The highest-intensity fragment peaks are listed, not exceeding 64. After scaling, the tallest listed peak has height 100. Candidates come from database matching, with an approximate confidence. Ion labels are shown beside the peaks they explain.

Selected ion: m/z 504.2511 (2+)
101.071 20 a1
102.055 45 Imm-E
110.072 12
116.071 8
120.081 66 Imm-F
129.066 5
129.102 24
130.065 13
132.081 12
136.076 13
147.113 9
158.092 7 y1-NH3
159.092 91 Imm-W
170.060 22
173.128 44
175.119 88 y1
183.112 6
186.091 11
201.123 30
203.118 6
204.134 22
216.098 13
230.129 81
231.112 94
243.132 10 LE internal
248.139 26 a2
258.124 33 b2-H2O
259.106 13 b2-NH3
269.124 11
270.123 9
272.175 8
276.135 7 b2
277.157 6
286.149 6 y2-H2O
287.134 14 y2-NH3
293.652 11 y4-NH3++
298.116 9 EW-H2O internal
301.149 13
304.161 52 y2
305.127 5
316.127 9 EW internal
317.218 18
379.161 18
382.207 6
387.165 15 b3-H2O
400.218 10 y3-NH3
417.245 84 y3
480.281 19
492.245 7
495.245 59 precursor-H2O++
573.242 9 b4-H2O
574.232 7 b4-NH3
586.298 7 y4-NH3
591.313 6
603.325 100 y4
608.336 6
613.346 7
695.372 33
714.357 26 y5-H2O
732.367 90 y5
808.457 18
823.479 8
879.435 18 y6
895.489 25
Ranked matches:
- QFEWLER	99%
Modifications: none | Elemental formula: C47H66N12O13 | Monoisotopic mass: 1006.4872 Da | Intensity explained: 59% | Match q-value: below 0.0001 | Protein match: Purple acid phosphatase (Dmel\CG1637, Q9VZ58) | Organism: Drosophila melanogaster | Neutral mass: 1006.488 Da

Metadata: The specimen is from Drosophila melanogaster. Proteolysis: trypsin. Instrument: Q Exactive, HCD.